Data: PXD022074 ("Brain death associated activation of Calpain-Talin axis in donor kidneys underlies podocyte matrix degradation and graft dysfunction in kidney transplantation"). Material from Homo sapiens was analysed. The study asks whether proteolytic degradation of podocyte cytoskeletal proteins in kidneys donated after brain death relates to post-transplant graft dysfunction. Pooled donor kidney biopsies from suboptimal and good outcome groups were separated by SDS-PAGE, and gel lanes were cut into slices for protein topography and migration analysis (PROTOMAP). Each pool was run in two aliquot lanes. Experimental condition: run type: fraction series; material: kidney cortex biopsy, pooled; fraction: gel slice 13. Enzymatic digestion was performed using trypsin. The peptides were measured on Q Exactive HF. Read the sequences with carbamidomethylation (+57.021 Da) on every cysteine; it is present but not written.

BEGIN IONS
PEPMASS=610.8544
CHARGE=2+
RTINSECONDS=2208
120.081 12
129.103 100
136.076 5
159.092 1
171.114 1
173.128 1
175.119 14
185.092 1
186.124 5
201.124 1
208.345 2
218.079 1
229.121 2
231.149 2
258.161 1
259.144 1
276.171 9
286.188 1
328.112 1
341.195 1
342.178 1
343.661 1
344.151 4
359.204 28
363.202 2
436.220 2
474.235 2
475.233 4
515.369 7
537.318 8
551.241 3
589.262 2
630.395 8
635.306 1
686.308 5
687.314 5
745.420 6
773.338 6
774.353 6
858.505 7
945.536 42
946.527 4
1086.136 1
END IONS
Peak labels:
m/z 175.119: y1 +R
m/z 515.369: y4 +VIK
m/z 630.395: y5 +D
m/z 745.420: y6 +D
m/z 858.505: y7 +L
m/z 945.536: y8 +S
m/z 537.318: y9^2 +K
m/z 276.171: b2 +FK
m/z 363.202: b3 +S
m/z 286.188: y2-NH3
m/z 258.161: b2-H2O
m/z 259.144: b2-NH3
m/z 120.081: imm F
Peptide call: FKSLDDVIKR - 0.99
Molecular formula: C55H93N15O16 | Calculated mass: 1219.6925 Da | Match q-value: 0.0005 | Source protein: Aldehyde dehydrogenase 1A1 (ALDH1A1, P00352) | Location: 411-420 | Order not fixed by the main ion series: V7-K9
Probable second peptide in the scan: SGKYDLDFKSPDDPSR (3+, m/z 609.62): y3 359.204, b4 436.220, y5 589.262, y6 686.308, y7 773.338